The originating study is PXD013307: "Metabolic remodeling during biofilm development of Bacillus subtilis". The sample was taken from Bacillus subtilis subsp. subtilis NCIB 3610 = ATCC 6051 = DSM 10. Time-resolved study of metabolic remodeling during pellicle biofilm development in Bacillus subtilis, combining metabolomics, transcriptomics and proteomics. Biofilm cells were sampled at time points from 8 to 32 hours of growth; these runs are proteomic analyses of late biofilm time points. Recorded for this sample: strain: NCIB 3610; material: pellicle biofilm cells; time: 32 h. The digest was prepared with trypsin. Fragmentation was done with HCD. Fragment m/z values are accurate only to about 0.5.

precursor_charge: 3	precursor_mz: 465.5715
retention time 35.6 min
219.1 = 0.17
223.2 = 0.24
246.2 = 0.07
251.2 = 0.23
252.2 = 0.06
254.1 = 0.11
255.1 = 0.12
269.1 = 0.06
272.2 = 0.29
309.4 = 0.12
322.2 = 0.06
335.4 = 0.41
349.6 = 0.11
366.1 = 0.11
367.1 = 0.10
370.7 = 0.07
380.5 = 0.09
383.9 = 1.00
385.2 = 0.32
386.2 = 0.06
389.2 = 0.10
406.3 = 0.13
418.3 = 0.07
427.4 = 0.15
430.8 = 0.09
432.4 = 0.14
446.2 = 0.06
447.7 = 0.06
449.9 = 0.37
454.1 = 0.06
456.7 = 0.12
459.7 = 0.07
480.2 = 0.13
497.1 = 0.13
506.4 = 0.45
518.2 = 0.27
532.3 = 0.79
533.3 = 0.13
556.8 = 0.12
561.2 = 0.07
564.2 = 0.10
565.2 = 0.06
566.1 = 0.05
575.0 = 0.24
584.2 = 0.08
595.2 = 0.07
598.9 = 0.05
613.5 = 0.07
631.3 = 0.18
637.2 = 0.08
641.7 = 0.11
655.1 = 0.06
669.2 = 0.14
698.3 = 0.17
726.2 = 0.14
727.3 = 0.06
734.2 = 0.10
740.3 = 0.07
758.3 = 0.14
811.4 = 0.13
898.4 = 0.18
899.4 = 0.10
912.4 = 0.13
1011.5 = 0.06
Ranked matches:
* DMHISAAHFIPR, 99%
Mods: none; Monoisotopic mass: 1393.6925 Da; Precursor mass error: +0.1 ppm; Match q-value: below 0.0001; Species: Bacillus subtilis; Neutral mass: 1393.693 Da; Residues the ladder does not order: P11-R12
Fragment annotation:
254.1: y2-H2O
255.1: y2-NH3
272.2: y2
335.4: y5 2+
366.1: b3-H2O
370.7: y6 2+
383.9: y10 3+ or b3
385.2: y3
386.2: y3 M+1
406.3: y7 2+
427.4: y11 3+
432.4: b8 2+
449.9: y8 2+
459.7: precursor-H2O 3+
497.1: b4
506.4: y9 2+
532.3: y4
533.3: y4 M+1
575.0: y10 2+
584.2: b5
637.2: b6-H2O
655.1: b6
669.2: y5
726.2: b7
727.3: b7 M+1
740.3: y6
811.4: y7
898.4: y8
899.4: y8 M+1
1011.5: y9